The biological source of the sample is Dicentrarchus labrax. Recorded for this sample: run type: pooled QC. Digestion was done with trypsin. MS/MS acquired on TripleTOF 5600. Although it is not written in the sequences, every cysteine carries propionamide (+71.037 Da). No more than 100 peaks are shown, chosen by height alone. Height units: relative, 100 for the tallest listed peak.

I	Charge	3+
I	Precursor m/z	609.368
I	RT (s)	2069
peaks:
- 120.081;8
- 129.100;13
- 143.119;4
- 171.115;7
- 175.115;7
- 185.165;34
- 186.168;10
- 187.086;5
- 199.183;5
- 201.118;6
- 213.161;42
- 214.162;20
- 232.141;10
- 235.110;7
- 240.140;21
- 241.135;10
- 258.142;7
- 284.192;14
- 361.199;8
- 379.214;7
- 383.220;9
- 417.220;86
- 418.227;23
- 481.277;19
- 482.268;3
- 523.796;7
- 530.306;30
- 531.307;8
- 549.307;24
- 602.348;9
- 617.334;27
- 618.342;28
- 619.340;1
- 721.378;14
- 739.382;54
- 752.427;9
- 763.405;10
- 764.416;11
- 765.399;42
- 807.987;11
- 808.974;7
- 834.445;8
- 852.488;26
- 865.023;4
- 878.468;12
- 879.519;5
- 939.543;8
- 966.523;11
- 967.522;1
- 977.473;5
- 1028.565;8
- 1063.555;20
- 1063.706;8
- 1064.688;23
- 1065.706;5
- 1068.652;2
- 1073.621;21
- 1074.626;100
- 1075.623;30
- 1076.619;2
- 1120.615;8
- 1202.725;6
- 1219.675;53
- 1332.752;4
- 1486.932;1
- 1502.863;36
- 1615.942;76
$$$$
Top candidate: VLIGLEKPVLFSLGQGR
Assignment confidence: 90%
Mods: none; Formula: C85H144N22O22; Calculated mass: 1825.0826 Da; Bonds covered: 7 of 16; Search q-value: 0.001; Precursor neutral mass: 1825.082 Da
Marked peaks:
417.220,y4
213.161,b2
185.165,a2
530.306,y5
617.334,y6
418.227,y4 isotope
1073.621,y10
764.416,y7
186.168,a2 isotope
232.141,y2
120.081,imm(F)
531.307,y5 isotope